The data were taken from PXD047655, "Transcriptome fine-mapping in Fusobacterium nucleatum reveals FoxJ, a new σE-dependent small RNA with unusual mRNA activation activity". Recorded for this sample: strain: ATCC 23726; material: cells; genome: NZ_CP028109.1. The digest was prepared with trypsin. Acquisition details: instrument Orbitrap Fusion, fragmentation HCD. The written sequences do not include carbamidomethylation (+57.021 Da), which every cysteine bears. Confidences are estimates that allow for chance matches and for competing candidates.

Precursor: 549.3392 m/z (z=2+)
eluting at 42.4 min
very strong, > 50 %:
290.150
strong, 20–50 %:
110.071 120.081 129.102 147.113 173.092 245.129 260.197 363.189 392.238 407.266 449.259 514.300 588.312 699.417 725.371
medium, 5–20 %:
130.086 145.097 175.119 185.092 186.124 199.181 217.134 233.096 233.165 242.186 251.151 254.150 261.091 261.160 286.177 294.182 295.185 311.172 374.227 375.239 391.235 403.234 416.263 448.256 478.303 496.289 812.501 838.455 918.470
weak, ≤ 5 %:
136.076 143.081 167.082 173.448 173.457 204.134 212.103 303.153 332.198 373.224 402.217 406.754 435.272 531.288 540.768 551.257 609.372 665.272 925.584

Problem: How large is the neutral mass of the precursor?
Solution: The neutral mass is 1096.664 Da, from (m/z − 1.00728) × 2.

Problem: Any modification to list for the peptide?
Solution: Modifications to report: none.

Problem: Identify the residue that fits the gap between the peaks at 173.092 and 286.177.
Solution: A residue mass of 113.084, that of leucine or isoleucine (L/I), matches the observed gap of 113.085.

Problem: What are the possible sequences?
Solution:
1) TAIIGKPNVGK [99%]

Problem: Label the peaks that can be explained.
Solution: 147.113 (y1); 204.134 (y2); 514.300 (y5); 699.417 (y7); 812.501 (y8); 406.754 (y8++); 925.584 (y9); 173.092 (b2); 286.177 (b3); 129.102 (y1-H2O); 130.086 (y1-NH3); 186.124 (y2-H2O); 145.097 (a2)
Probable co-eluting peptide: EMLHGDLQR [z=2] - 175.119 (y1); 261.091 (b2); 416.263 (y3); 531.288 (y4); 588.312 (y5); 725.371 (y6); 838.455 (y7)